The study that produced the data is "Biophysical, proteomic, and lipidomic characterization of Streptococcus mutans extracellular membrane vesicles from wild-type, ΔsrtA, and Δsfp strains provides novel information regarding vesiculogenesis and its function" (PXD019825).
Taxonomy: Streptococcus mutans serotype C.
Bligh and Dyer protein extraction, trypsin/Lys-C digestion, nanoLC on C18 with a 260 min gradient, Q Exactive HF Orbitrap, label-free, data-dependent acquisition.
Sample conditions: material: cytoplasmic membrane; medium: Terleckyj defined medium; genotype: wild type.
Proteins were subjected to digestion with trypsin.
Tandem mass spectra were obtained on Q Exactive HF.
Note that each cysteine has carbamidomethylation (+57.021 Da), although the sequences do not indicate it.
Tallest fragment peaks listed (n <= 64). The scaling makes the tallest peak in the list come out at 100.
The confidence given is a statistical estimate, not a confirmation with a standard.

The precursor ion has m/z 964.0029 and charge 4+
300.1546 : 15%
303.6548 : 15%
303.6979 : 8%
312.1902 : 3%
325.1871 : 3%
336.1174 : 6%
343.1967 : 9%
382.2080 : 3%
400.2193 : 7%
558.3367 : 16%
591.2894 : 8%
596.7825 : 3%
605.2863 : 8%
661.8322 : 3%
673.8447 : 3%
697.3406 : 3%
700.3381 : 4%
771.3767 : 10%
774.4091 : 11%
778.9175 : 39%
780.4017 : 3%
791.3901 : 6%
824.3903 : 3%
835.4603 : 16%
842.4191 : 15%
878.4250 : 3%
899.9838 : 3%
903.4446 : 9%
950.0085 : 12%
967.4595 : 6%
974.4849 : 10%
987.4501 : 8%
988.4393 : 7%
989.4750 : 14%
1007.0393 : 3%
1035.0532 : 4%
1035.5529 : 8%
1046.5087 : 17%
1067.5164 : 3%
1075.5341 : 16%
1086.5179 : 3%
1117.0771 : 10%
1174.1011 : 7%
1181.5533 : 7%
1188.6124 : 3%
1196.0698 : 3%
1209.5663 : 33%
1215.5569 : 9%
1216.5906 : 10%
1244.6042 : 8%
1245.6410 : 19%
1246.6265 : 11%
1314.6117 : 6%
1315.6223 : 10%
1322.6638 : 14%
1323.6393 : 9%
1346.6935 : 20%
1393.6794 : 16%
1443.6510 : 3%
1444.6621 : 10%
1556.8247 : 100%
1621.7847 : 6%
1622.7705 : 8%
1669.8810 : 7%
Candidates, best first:
  SFVTQHAAFGYLALDYGLTQIPITGLTAESEPSAKR | high
Mods: none | Formula: C175H270N44O54 | Precursor error: +2.4 ppm | Matched intensity: 73% | Backbone bonds with an ion: 22 of 35 | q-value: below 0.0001 | Neutral mass: 3851.982 Da
Matched peaks:
m/z 558.34: y5
m/z 774.41: y7
m/z 903.44: y8
m/z 974.48: y9
m/z 1075.53: y10
m/z 1188.61: y11
m/z 1245.64: y12
m/z 1346.69: y13
m/z 673.84: y13++
m/z 1556.82: y15
m/z 778.92: y15++
m/z 1669.88: y16
m/z 835.46: y16++
m/z 950.01: y18++
m/z 1035.05: y20++
m/z 1174.10: y22++
m/z 700.34: b6
m/z 771.38: b7
m/z 842.42: b8
m/z 989.48: b9
m/z 1046.51: b10
m/z 1209.57: b11
m/z 605.29: b11++
m/z 1322.66: b12
m/z 661.83: b12++
m/z 1393.68: b13
m/z 697.34: b13++
m/z 1621.78: b15
m/z 824.39: b8-H2O
m/z 596.78: b11-NH3++
m/z 300.15: int. ALD
m/z 312.19: int. PIT
m/z 325.19: int. LTQ-H2O
m/z 336.12: int. DYG
m/z 343.20: int. LTQ
m/z 400.22: int. GLTQ
m/z 1035.55: y20++ isotope